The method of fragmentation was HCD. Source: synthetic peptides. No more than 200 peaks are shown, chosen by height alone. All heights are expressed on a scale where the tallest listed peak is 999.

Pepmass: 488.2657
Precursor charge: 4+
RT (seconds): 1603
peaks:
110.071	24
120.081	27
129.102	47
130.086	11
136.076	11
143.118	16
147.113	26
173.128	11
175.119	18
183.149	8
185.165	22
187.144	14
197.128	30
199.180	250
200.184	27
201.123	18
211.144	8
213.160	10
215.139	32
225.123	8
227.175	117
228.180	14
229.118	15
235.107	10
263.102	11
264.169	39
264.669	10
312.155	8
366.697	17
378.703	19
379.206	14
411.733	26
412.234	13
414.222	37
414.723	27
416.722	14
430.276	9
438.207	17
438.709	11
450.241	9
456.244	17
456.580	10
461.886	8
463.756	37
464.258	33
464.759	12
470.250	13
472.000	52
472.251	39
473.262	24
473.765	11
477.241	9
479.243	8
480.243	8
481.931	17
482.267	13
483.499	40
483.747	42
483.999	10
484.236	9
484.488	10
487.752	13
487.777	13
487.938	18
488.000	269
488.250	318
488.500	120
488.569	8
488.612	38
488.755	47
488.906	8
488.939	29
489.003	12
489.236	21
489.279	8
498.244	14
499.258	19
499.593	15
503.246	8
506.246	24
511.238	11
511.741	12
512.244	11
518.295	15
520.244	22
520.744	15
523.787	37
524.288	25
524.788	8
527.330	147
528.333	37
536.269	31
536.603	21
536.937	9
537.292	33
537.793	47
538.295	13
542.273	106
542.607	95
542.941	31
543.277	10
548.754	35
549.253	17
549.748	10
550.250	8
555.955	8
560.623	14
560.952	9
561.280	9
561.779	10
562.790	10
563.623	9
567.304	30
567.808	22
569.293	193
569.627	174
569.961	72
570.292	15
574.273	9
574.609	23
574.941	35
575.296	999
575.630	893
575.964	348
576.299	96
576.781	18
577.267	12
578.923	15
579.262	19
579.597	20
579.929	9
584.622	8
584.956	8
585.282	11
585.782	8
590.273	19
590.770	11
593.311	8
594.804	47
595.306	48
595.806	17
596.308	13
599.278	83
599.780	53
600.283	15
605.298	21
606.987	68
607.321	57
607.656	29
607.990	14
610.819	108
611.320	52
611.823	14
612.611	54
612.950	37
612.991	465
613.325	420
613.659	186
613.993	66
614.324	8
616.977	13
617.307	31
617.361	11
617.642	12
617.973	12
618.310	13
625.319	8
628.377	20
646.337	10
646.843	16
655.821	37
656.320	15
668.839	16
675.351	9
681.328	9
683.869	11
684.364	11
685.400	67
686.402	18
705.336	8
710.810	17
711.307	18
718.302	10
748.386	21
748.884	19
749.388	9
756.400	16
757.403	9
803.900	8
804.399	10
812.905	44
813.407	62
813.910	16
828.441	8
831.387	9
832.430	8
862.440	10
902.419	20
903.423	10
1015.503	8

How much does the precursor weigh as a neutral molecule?
Mass (neutral) 1949.034 Da, computed as (m/z − 1.00728) × 4.

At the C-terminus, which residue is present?
Arginine, R.

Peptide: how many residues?
It has 18 residues.

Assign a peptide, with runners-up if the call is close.
ILVEESREATHGTPAALR (99%)

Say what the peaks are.
175.119 (y1); 430.276 (y4); 527.330 (y5); 264.169 (y5^2+); 628.377 (y6); 685.400 (y7); 411.733 (y8^2+); 683.869 (y13^2+); 456.244 (y13^3+); 748.386 (y14^2+); 499.258 (y14^3+); 812.905 (y15^2+); 542.273 (y15^3+); 862.440 (y16^2+); 575.296 (y16^3+); 612.991 (y17^3+); 227.175 (b2); 675.351 (y13-NH3^2+); 803.900 (y15-H2O^2+); 804.399 (y15-NH3^2+); 199.180 (a2); 185.165 (LV-CO internal); 201.123 (VE-CO internal); 213.160 (LV internal); 229.118 (VE internal); 110.071 (Imm-H); 200.184 (a2 isotope); 228.180 (b2 isotope); 264.669 (y5^2+ isotope); 412.234 (y8^2+ isotope); 456.580 (y13^3+ isotope); 499.593 (y14^3+ isotope); 528.333 (y5 isotope); 542.607 (y15^3+ isotope); 542.941 (y15^3+ 2nd isotope); 543.277 (y15^3+ 3rd isotope); 575.630 (y16^3+ isotope); 575.964 (y16^3+ 2nd isotope); 576.299 (y16^3+ 3rd isotope); 613.325 (y17^3+ isotope); 613.659 (y17^3+ 2nd isotope); 613.993 (y17^3+ 3rd isotope); 684.364 (y13^2+ isotope); 686.402 (y7 isotope); 748.884 (y14^2+ isotope); 749.388 (y14^2+ 2nd isotope); 813.407 (y15^2+ isotope); 813.910 (y15^2+ 2nd isotope)

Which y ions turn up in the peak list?
y1, y4, y5, y6, y7, y8, y13, y14, y15, y16 and y17.

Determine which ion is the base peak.
m/z 575.296 corresponds to y16^3+, i.e. the last 16 residues (VEESREATHGTPAALR), charge 3+.